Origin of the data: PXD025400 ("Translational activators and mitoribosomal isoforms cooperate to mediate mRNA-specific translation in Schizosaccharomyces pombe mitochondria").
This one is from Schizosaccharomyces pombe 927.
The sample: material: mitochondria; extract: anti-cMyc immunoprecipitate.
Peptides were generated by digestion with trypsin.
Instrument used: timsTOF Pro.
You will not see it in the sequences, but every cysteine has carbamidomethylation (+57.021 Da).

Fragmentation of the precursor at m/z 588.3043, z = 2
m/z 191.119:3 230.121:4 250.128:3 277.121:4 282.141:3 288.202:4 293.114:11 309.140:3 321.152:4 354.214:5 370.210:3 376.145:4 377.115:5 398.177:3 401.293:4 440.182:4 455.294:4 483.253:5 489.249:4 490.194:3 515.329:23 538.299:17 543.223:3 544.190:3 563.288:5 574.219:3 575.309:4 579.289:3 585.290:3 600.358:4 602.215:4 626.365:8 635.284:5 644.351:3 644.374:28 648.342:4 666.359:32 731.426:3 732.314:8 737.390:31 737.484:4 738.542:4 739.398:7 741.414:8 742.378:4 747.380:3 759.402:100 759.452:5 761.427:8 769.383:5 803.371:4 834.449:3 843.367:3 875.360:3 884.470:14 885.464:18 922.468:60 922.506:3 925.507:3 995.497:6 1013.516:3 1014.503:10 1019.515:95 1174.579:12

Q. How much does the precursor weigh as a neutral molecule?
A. Using (m/z − 1.00728) × 2, the mass is 1174.594 Da.

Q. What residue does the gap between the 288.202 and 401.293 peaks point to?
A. The difference is 113.091, which corresponds to leucine or isoleucine (L/I), residue mass 113.084.

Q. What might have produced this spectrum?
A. GVPYDENLIR (confident)

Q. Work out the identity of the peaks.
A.
* 288.20 = y2+
* 401.29 = y3+
* 515.33 = y4+
* 626.37 = y5-H2O+
* 644.37 = y5+
* 742.38 = y6-NH3+
* 759.40 = y6+
* 922.47 = y7+
* 1019.52 = y8+
Another precursor seems to contribute: YEFAQSIYR (2+, m/z 588.78): b2+ 293.11, b3+ 440.18, y4+ 538.30, y5+ 666.36, y7+ 884.47